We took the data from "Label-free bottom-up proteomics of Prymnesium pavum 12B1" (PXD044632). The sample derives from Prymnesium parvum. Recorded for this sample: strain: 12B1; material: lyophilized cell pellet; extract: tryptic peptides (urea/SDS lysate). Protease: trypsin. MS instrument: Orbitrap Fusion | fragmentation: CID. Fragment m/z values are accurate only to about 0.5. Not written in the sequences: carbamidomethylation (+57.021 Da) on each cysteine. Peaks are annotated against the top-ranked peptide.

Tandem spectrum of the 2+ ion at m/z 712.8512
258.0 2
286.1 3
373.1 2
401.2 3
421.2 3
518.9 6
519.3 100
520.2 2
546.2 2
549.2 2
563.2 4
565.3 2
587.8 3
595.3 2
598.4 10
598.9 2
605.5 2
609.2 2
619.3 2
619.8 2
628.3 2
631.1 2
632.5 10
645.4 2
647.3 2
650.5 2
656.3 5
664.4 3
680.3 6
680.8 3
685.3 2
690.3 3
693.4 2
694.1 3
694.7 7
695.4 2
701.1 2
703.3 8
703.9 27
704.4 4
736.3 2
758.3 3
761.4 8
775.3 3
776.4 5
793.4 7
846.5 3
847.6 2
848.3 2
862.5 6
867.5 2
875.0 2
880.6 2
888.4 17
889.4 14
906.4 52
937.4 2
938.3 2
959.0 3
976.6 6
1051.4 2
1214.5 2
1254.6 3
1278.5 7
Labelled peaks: 519.3 y4 | 632.5 y5 | 761.4 y6 | 862.5 y7 | 976.6 y8 | 1254.6 y10 | 286.1 b3 | 563.2 b5 | 664.4 b6 | 793.4 b7 | 906.4 b8 | 1278.5 b11 | 546.2 b5-NH3 | 647.3 b6-NH3 | 775.3 b7-H2O | 776.4 b7-NH3 | 888.4 b8-H2O | 421.2 a4 | 703.9 parent-H2O++ | 520.2 y4 M+1
Candidate: GIDYNTEIPFQK (99%)
Modifications: none | Chemical formula: C65H97N15O21 | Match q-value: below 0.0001 | Species: Prymnesium parvum | Order taken from the database: G1-I2, P9-Q11